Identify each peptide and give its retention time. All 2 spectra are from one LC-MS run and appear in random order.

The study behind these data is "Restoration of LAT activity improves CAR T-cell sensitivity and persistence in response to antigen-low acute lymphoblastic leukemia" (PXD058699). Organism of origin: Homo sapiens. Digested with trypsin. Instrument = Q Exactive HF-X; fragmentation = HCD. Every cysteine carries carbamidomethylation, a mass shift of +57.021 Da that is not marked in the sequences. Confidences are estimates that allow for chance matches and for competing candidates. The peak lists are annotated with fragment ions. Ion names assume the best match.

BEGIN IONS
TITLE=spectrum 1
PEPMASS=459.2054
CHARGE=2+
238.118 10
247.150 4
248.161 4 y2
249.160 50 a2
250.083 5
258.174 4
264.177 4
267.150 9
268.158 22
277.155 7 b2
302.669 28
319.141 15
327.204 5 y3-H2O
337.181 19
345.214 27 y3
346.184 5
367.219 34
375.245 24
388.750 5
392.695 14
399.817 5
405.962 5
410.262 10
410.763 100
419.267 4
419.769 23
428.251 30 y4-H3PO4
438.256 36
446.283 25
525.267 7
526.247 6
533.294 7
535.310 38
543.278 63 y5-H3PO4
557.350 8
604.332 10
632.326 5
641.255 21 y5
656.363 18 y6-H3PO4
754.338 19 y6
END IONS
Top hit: YLDT[Phospho]PTK
Match probability: 0.98
tR = 23.8 min

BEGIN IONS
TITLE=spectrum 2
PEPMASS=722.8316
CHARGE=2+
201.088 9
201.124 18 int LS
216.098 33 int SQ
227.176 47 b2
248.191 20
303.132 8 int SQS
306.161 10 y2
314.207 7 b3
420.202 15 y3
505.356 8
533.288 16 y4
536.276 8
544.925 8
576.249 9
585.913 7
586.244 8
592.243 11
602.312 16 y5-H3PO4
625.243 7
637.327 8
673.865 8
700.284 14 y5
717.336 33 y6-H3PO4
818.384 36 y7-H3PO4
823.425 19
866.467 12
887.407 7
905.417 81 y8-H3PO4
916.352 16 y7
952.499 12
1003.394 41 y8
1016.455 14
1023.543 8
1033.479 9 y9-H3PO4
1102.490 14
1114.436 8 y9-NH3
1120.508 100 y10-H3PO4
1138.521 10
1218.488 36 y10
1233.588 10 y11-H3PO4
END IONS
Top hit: ILSQSTDS[Phospho]LNMR
Match probability: 0.99
tR = 59.8 min